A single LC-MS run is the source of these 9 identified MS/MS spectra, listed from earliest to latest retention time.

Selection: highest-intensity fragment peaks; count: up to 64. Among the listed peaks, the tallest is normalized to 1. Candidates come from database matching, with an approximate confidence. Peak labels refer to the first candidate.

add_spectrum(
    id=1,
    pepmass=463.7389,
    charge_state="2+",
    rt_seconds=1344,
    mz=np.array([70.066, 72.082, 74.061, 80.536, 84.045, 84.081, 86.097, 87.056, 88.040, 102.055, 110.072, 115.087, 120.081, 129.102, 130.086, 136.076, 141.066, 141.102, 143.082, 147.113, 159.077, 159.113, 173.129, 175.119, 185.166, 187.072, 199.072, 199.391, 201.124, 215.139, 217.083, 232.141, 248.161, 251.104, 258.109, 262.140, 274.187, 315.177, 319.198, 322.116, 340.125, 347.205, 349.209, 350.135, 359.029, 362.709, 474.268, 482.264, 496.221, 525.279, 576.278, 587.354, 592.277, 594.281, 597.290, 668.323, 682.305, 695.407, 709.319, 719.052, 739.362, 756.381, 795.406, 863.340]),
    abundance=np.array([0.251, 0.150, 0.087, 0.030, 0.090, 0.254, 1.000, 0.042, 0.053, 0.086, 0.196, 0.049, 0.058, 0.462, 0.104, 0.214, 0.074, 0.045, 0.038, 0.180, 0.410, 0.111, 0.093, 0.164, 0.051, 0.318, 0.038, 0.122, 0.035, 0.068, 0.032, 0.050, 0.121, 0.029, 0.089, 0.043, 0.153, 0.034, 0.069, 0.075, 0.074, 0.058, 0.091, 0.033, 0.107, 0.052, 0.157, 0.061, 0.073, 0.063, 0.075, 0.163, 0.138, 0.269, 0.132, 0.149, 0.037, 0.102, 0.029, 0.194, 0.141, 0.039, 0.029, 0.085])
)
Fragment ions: 175.12 y1 +R | 232.14 y2 +G | 474.27 y4 +LE | 587.35 y5 +L | 362.71 y6^2 +H | 340.13 b3 +SDH | 322.12 b3-H2O | 84.05 E-H2O immonium | 86.10 L/I immonium | 88.04 D immonium | 102.06 E immonium | 110.07 H immonium
Rank 1: SDHLLEGR - very high, 99%
Matched intensity: 27%
Apparently also in the isolation window: DAAADYATK [z=2] - 147.11 y1 | 187.07 b2 | 248.16 y2 | 258.11 b3 | 319.20 y3 | 482.26 y4 | 597.29 y5 | 668.32 y6 | 739.36 y7

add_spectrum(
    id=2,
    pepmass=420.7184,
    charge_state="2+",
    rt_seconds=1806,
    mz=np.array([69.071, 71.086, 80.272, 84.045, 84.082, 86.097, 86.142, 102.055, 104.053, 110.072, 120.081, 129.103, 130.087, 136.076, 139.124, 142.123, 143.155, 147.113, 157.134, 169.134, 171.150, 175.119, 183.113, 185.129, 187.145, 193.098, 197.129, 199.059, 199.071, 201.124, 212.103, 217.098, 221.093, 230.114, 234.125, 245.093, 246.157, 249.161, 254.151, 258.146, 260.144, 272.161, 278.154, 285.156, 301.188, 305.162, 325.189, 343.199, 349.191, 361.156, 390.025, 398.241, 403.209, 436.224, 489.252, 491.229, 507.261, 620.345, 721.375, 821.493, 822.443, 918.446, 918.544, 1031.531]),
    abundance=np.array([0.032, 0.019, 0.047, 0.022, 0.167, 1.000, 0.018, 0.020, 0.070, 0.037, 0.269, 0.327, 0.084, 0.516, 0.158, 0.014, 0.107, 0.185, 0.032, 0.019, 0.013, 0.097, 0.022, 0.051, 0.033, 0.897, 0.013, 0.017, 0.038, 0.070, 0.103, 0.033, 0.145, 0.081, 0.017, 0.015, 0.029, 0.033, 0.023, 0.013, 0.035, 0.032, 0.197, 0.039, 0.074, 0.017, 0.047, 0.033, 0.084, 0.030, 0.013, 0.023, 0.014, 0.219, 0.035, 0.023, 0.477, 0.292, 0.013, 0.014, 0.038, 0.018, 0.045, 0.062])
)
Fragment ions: 147.11 y1 +K | 278.15 y2 +M | 349.19 y3 +A | 436.22 y4 +S | 507.26 y5 +A | 620.35 y6 +I | 221.09 b2 +GY | 129.10 y1-H2O | 130.09 y1-NH3 | 260.14 y2-H2O | 489.25 y5-H2O | 193.10 a2 | 157.13 int(IA-CO) | 185.13 int(IA) | 212.10 int(ASA-H2O) | 230.11 int(ASA) | 254.15 int(IAS-H2O) | 272.16 int(IAS) | 343.20 int(IASA) | 361.16 int(ASAM) | 84.08 K-NH3 immonium | 86.10 L/I immonium | 104.05 M immonium | 136.08 Y immonium
Rank 1: GYIASAMK - very high, 99%
Matched intensity: 76%

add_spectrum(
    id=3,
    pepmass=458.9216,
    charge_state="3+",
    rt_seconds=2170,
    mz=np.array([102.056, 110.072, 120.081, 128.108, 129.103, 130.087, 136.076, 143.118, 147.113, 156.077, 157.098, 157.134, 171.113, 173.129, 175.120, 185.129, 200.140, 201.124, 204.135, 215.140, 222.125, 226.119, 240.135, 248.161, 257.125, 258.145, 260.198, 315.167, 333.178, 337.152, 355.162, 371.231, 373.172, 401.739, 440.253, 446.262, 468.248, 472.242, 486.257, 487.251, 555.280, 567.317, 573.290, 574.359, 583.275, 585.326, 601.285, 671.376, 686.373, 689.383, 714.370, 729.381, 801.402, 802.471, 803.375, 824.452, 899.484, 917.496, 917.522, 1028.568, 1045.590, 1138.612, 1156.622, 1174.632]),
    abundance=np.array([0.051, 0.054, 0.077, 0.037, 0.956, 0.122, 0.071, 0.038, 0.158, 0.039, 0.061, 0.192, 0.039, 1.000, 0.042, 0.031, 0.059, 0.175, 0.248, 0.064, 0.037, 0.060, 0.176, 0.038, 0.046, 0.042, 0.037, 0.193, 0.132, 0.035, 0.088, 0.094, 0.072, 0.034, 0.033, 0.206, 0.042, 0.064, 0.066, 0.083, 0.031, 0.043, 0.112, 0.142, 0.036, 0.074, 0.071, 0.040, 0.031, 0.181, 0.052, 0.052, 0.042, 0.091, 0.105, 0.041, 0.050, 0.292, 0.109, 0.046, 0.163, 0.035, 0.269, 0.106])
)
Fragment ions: 147.11 y1 +K | 204.14 y2 +G | 333.18 y3 +E | 446.26 y4 +I | 574.36 y5 +K | 689.38 y6 +D | 802.47 y7 +I | 401.74 y7^2 | 917.50 y8 +D | 1045.59 y9 +K | 1174.63 y10 +E | 201.12 b2 +SL | 573.29 b5 +EKD | 686.37 b6 +I | 801.40 b7 +D | 129.10 y1-H2O | 130.09 y1-NH3 | 315.17 y3-H2O | 671.38 y6-H2O | 899.48 y8-H2O | 1028.57 y9-NH3 | 1156.62 y10-H2O | 440.25 b4-H2O | 555.28 b5-H2O | 173.13 a2 | 240.14 int(EK-H2O) | 258.15 int(EK) | 355.16 int(EKD-H2O) | 371.23 int(LEK) | 373.17 int(EKD) | 472.24 int(KDID) | 486.26 int(LEKD) | 102.06 E immonium
Rank 1: SLEKDIDKIEGK - very high, 99%
Matched intensity: 75%

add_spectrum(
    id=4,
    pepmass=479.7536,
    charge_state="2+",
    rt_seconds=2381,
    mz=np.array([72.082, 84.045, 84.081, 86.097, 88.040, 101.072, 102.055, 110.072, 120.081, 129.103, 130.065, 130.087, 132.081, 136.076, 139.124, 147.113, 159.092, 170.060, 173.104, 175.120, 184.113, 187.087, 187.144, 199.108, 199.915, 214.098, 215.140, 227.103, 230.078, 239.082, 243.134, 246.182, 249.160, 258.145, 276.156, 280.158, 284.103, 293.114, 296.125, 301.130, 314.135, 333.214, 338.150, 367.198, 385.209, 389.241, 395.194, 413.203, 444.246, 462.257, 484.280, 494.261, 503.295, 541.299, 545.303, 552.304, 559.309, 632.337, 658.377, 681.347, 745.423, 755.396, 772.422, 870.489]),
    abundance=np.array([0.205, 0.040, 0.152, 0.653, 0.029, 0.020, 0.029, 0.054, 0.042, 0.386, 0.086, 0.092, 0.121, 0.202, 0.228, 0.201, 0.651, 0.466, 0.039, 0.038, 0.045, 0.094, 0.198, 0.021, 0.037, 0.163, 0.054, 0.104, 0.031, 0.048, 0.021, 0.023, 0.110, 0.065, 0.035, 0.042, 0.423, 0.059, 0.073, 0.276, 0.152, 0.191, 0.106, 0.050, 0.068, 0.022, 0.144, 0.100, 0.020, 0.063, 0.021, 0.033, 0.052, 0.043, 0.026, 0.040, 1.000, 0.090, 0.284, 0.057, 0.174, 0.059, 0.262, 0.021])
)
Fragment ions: 147.11 y1 +K | 246.18 y2 +V | 333.21 y3 +S | 462.26 y4 +E | 559.31 y5 +P | 280.16 y5^2 | 658.38 y6 +V | 772.42 y7 +N | 301.13 b2 +WN | 129.10 y1-H2O | 130.09 y1-NH3 | 444.25 y4-H2O | 541.30 y5-H2O | 755.40 y7-NH3 | 284.10 b2-NH3 | 199.11 int(PE-CO) | 227.10 int(PE) | 296.13 int(PES-H2O) | 314.14 int(PES) | 413.20 int(VPES) | 72.08 V immonium | 84.05 E-H2O immonium | 84.08 K-NH3 immonium | 102.06 E immonium | 159.09 W immonium
Rank 1: WNVPESVK - very high, 99%
Matched intensity: 56%

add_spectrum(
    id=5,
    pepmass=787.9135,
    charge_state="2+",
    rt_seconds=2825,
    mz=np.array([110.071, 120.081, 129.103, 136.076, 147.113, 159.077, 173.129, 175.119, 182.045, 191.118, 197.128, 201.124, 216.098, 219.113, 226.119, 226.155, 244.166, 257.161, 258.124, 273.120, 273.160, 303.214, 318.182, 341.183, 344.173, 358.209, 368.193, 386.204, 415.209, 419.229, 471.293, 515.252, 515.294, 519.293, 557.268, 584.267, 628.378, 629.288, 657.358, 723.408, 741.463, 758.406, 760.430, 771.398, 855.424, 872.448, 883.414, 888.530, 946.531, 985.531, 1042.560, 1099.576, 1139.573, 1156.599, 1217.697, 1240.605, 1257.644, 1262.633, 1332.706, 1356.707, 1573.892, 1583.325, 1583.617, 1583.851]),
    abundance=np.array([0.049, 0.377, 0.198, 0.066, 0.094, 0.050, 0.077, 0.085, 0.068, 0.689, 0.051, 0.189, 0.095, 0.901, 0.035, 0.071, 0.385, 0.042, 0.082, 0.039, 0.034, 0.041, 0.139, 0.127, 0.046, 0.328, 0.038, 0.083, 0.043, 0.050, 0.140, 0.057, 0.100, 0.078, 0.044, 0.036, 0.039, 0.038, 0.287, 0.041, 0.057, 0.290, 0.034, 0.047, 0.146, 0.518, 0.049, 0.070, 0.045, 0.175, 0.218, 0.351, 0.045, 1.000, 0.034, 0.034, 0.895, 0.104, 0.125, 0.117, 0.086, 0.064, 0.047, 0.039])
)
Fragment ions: 147.11 y1 +K | 244.17 y2 +P | 358.21 y3 +N | 471.29 y4 +L | 657.36 y6 +GE | 758.41 y7 +T | 872.45 y8 +N | 985.53 y9 +L | 1042.56 y10 +G | 1099.58 y11 +G | 1156.60 y12 +G | 1257.64 y13 +T | 1356.71 y14 +V | 219.11 b2 +AF | 318.18 b3 +V | 419.23 b4 +T | 129.10 y1-H2O | 226.16 y2-H2O | 341.18 y3-NH3 | 855.42 y8-NH3 | 1139.57 y12-NH3 | 191.12 a2 | 159.08 int(TG) | 173.13 int(VT-CO) | 201.12 int(VT) | 216.10 int(NT) | 273.12 int(NTG) | 386.20 int(GLNT) | 120.08 F immonium
Rank 1: AFVTGGGLNTGELNPK - very high, 99%
Matched intensity: 81%

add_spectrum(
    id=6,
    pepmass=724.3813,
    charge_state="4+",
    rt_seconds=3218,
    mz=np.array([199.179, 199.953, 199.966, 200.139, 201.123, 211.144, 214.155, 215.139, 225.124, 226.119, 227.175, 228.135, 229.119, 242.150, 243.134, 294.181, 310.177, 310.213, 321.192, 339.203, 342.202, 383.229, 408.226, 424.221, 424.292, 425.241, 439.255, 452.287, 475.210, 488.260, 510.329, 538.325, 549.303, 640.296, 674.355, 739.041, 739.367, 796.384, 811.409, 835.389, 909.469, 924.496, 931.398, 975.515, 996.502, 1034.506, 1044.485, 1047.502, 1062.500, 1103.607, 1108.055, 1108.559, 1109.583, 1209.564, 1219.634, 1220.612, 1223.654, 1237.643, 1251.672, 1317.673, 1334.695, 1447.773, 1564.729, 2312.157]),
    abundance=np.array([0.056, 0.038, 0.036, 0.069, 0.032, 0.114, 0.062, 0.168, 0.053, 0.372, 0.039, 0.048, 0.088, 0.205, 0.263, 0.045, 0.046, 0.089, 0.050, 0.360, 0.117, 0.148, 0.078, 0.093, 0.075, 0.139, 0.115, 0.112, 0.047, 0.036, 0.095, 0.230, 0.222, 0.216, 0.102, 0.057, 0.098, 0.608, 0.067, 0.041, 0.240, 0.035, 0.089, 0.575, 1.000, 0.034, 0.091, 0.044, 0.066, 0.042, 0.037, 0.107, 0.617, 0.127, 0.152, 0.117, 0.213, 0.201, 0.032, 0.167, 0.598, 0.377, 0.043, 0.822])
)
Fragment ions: 294.18 y2 +FK | 549.30 y5 +PAS | 975.52 y9 | 488.26 y9^2 | 1103.61 y10 +K | 1108.06 y20^2 | 739.04 y20^3 | 2312.16 y21 +P | 243.13 b2 +IE | 1317.67 y24-H2O^2 | 225.12 b2-H2O | 1108.56 b20-NH3^2 | 215.14 a2
Rank 1: IEIQVPPSSNHNQSIFKPESLPASFK - high, 90%
Matched intensity: 24%
Apparently also in the isolation window: LPQISIGVTDNYK [z=2] - 211.14 b2 | 310.18 y2 | 339.20 b3 | 424.22 y3 | 452.29 b4 | 640.30 y5 | 796.38 y7 | 909.47 y8 | 996.50 y9 | 1109.58 y10 | 1237.64 y11 | 1334.70 y12

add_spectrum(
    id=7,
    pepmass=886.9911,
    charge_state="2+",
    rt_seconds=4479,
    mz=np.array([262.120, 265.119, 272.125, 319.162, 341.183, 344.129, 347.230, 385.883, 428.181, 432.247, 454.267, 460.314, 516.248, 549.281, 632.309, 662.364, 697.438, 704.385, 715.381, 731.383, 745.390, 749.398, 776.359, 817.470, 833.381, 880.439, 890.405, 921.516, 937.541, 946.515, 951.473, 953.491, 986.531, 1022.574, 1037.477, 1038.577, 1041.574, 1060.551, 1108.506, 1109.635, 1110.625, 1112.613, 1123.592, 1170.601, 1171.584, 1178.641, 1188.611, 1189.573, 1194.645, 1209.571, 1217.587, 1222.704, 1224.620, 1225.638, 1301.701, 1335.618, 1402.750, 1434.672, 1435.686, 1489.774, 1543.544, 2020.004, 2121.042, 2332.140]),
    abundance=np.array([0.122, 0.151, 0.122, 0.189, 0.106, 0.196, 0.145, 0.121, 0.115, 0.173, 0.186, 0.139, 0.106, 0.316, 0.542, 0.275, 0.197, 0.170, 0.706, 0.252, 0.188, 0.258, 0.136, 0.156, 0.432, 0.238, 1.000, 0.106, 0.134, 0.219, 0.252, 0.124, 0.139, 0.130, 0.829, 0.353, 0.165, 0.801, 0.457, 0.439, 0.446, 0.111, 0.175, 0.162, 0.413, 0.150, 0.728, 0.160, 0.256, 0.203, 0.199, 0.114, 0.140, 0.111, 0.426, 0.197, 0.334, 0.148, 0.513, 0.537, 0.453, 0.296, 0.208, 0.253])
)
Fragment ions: 347.23 y3 +SLK | 460.31 y4 +L | 704.39 y6 +ED | 817.47 y7 +L | 946.52 y8 +E | 1060.55 y9 +N | 1188.61 y10 +Q | 1301.70 y11 +I | 1402.75 y12 +T | 1489.77 y13 +S | 745.39 y13^2 | 1170.60 y10-H2O | 1171.58 y10-NH3 | 454.27 b5-H2O
Rank 1: LGISTIQNELEDLSLK - very high, 99%
Matched intensity: 26%

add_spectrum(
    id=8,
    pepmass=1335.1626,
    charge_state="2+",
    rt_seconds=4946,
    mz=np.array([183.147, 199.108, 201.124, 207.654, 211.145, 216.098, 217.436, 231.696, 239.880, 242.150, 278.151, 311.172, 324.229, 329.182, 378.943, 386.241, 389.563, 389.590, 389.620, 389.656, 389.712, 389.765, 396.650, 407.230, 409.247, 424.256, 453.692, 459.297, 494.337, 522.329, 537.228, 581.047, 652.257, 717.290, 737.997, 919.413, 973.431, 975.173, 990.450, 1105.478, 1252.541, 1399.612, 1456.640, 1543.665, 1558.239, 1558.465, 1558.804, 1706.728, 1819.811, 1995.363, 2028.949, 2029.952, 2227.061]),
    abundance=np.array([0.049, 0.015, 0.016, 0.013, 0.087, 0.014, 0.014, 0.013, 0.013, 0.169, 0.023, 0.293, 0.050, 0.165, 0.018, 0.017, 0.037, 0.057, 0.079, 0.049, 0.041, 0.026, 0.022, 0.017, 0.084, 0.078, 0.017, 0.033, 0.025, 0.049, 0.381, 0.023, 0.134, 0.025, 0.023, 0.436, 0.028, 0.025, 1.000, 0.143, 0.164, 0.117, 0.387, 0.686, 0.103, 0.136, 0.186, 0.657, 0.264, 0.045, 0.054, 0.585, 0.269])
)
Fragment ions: 537.23 y4 | 652.26 y5 +D | 919.41 y8 +PAV | 990.45 y9 +A | 1105.48 y10 +D | 1252.54 y11 +F | 1399.61 y12 +F | 1456.64 y13 +G | 1543.67 y14 +S | 1706.73 y15 +Y | 1819.81 y16 +L | 2029.95 y18 +PL | 242.15 b2 +IQ | 329.18 b3 +S | 973.43 y9-NH3 | 311.17 b3-H2O | 424.26 b4-H2O | 199.11 int(PT) | 201.12 int(SL) | 211.15 int(LP) | 216.10 int(QS) | 324.23 int(PLL) | 409.25 int(LPTP) | 522.33 int(PTPLL)
Rank 1: IQSLPTPLLYSGFFDAPAVDAC(+57.02)MR - very high, 99%
Matched intensity: 81%

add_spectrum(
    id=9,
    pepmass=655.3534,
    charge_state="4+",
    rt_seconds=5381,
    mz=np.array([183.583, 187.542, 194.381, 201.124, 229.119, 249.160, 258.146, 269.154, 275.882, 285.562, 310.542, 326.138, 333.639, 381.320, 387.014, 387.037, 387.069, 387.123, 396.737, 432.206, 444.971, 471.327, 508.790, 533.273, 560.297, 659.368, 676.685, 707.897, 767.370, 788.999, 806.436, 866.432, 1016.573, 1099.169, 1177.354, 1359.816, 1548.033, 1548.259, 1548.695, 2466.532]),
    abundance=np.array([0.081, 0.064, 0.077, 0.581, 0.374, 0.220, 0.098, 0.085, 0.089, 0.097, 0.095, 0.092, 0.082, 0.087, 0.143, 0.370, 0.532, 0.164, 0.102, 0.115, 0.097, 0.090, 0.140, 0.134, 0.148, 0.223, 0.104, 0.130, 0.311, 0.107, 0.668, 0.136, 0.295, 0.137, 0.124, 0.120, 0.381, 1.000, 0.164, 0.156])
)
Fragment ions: 432.21 y3 +PC(+57.02)R | 560.30 y4 +K | 659.37 y5 +V | 806.44 y6 +F | 1016.57 y8 +PL | 508.79 y8^2 | 229.12 b2 +DL | 201.12 a2
Rank 1: DLLIQEIEKELDYPLFVKPC(+57.02)R - high, 90%
Matched intensity: 31%

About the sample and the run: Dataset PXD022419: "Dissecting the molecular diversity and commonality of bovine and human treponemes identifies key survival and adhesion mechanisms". Sample conditions: organism: Treponema phagedenis; material: cell pellet. Enzymatic digestion was performed using trypsin. The instrument used was Q Exactive.